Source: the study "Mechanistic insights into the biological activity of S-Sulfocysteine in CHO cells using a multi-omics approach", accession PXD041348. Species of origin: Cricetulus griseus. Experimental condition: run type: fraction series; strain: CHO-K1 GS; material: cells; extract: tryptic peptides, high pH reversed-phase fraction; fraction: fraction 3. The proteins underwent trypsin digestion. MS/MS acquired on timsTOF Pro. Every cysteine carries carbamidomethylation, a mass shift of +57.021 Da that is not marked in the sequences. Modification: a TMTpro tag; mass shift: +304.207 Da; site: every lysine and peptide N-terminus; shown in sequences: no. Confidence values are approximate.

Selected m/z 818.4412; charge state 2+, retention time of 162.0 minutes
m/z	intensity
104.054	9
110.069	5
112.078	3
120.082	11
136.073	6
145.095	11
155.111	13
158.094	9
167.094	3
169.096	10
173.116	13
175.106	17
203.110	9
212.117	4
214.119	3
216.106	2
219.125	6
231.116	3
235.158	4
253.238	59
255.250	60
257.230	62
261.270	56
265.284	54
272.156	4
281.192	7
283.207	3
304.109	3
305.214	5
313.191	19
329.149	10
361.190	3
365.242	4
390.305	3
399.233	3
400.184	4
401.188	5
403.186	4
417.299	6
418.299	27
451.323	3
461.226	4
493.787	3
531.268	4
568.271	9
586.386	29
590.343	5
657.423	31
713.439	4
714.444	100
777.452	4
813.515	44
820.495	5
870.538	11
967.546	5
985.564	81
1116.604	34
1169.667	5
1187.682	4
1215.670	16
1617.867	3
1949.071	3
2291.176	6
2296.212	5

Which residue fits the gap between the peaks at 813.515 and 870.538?
The residue matching the gap of 57.023 is glycine (G), residue mass 57.021.

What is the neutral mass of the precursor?
The neutral mass is 1634.868 Da, from (m/z − 1.00728) × 2.

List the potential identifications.
LPAAGVGDMVMATV
How sure: very strong

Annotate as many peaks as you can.
Imm-M (104.054), PA internal (169.096), GVG internal (214.119), MV internal (231.116), intact tag (305.214), a1 (390.305), b1 (418.299), b3 (586.386), b4 (657.423), b5 (714.444), b6 (813.515), b7 (870.538), b8-H2O (967.546), b8 (985.564), b9 (1116.604), a10 (1187.682), b10 (1215.670)

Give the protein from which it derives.
Large ribosomal subunit protein uL14 (H671_7g18546, A0A061I021), residues 210 to 223 (not unique: other genes encoding it, 3).